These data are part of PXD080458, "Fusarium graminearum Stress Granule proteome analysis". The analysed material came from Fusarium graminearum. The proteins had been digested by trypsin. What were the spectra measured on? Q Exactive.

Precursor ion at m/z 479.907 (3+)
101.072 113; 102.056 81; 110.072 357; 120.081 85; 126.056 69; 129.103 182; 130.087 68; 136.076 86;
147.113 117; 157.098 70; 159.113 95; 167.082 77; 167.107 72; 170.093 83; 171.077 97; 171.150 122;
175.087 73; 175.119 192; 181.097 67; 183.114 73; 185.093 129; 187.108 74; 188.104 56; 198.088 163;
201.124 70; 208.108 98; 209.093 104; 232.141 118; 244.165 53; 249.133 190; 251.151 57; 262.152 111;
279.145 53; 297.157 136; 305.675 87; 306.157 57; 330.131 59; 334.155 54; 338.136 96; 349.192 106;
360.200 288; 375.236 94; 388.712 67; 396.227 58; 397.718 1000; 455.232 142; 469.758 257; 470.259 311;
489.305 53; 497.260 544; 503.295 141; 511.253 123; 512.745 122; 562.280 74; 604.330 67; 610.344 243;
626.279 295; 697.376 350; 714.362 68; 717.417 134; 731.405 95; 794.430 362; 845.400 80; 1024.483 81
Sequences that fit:
1) QSVVDDPSLHQGR - 0.99
Mods: none; Elemental formula: C59H96N20O22; Calculated mass: 1436.7008 Da; Explained intensity: 66%; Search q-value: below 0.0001; From protein: U6 snRNA phosphodiesterase (USB1, A0A4U9F0Y5); Residues: 61-73; Order not shown by the fragments: Q1-V3
Ions assigned:
* 101.072 = a_1+
* 110.072 = immonium H
* 157.098 = internal PS-CO
* 159.113 = internal SV-CO
* 167.082 = internal PS-H2O
* 175.119 = y_1+
* 183.114 = internal SL-H2O
* 185.093 = internal PS
* 187.108 = internal SV
* 188.104 = a_2+
* 198.088 = b_2-H2O+
* 201.124 = internal SL
* 232.141 = y_2+
* 249.133 = y_4++
* 251.151 = internal LH
* 297.157 = b_3-H2O+
* 305.675 = y_5++
* 330.131 = internal VDD
* 349.192 = y_6++
* 360.200 = y_3+
* 388.712 = y_7-H2O++
* 396.227 = b_4-H2O+
* 397.718 = y_7++
* 455.232 = y_8++
* 497.260 = y_4+
* 511.253 = b_5-H2O+
* 512.745 = y_9++
* 562.280 = y_10++
* 610.344 = y_5+
* 626.279 = b_6-H2O+
* 697.376 = y_6+
* 794.430 = y_7+
* 1024.483 = y_9+